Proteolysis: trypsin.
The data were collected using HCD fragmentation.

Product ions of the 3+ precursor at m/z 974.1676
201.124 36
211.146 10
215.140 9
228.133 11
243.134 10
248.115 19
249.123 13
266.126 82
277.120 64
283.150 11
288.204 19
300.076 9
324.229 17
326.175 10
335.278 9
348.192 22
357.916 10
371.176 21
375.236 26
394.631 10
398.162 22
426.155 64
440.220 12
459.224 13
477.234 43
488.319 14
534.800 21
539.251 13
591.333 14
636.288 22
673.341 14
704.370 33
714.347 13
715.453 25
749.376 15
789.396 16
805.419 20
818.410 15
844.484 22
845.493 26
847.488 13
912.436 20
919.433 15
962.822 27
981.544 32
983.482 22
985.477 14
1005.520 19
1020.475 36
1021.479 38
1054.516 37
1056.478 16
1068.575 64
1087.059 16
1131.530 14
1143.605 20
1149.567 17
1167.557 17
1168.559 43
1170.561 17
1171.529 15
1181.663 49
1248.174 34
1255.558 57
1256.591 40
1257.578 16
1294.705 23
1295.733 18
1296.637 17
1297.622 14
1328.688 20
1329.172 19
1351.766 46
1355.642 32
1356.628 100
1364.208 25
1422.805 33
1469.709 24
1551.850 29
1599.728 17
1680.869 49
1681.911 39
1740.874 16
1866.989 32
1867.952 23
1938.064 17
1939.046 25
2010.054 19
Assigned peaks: b3-H2O = 248.115; b3 = 266.126; y2 = 288.204; int(PIL) = 324.229; int(C[Carbamidomethyl]PI) = 371.176; y3 = 375.236; a4 = 398.162; b4 = 426.155; y4 = 488.319; y9++ = 534.800; y10++ = 591.333; b6 = 636.288; y6 = 715.453; b7 = 749.376; y7 = 844.484; b8 = 912.436; y8 = 981.544; b9 = 983.482; b10 = 1054.516; y9 = 1068.575; b21++ = 1167.557; y10 = 1181.663; y22++ = 1248.174; y12 = 1351.766; y13 = 1422.805; y14 = 1551.850; y15 = 1680.869; y16 = 1866.989
Candidate peptides:
1) GHAC[Carbamidomethyl]PILYAAWEEAGLLSHEQVLSLR 99%
Modifications: carbamidomethylation on C4 | Theoretical neutral mass: 2919.4701 Da | Error: +3.7 ppm | Intensity explained: 39% | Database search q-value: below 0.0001 | Neutral mass: 2919.481 Da | Residues the ladder does not order: G1-A3, P5-I6, G15-L16, L25-R26
Likely co-fragmented peptide: SIFEITSFTDELC[Carbamidomethyl]NLR/2 at m/z 972.97, with b2 = 201.124; b3 = 348.192; b4 = 477.234; y7 = 919.433; y8 = 1020.475